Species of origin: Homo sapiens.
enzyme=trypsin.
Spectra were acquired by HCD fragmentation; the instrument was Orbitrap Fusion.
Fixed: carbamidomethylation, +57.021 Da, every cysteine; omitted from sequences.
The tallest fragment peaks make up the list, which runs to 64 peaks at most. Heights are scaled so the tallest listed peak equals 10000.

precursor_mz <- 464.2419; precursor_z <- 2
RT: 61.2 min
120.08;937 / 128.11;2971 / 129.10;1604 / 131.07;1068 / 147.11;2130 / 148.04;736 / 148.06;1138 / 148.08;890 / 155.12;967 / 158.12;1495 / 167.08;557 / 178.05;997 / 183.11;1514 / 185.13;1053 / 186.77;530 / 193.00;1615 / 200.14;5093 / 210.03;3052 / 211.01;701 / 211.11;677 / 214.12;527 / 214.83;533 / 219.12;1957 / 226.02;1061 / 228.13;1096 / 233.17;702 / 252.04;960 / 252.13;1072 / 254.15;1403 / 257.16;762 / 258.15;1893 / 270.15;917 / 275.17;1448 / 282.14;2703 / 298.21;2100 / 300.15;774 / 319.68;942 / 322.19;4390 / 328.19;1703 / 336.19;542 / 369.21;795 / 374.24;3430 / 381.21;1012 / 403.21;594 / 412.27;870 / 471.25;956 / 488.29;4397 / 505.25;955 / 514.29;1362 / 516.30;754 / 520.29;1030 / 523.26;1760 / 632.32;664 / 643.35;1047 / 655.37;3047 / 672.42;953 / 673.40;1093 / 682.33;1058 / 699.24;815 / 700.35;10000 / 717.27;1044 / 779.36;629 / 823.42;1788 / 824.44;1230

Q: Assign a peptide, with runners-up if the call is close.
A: NLGESEIR[+10.0083]
Reliability: 0.98

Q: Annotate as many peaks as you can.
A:
- 185.13: y1+
- 298.21: y2+
- 514.29: y4+
- 700.35: y6+
- 228.13: b2+
- 211.11: b2-NH3+
- 200.14: a2+
- 257.16: a3+
- 282.14: int LGE-H2O
- 300.15: int LGE

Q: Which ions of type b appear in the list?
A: b2.